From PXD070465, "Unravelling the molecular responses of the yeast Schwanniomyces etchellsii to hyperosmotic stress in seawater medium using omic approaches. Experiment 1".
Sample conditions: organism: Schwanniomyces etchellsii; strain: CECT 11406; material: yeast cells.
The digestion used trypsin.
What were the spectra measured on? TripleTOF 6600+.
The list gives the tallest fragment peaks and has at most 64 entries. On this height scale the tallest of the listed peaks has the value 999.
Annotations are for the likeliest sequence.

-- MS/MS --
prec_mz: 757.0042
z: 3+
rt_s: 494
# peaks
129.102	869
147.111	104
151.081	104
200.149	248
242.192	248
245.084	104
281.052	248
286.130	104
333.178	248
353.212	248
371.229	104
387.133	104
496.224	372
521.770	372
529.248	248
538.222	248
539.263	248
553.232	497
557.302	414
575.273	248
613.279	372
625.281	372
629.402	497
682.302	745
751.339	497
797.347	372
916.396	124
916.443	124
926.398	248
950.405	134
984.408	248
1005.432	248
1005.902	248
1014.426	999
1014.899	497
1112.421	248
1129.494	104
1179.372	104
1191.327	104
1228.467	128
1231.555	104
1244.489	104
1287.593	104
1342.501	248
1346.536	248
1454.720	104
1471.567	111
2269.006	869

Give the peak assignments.
147.111 y1 | 333.178 y3 | 625.281 y5 | 682.302 y6 | 797.347 y7 | 1112.421 y10 | 1342.501 y12 | 1014.426 y18++ | 371.229 b3 | 557.302 b5 | 521.770 b9++ | 129.102 y1-H2O | 1005.902 y18-NH3++ | 353.212 b3-H2O | 751.339 precursor-NH3+++ | 2269.006 precursor

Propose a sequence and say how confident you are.
LKEEGKIEDDEGEDGEYGEK [99%]

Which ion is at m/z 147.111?
The peak at m/z 147.111 is y1: the last residue (K), charge 1+.

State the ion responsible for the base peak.
It is y18++ at m/z 1014.426: the last 18 residues (EEGKIEDDEGEDGEYGEK), charge 2+.

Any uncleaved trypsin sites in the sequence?
The count is 2, after K2 and K6.

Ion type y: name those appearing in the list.
y1, y3, y5, y6, y7, y10, y12 and y18.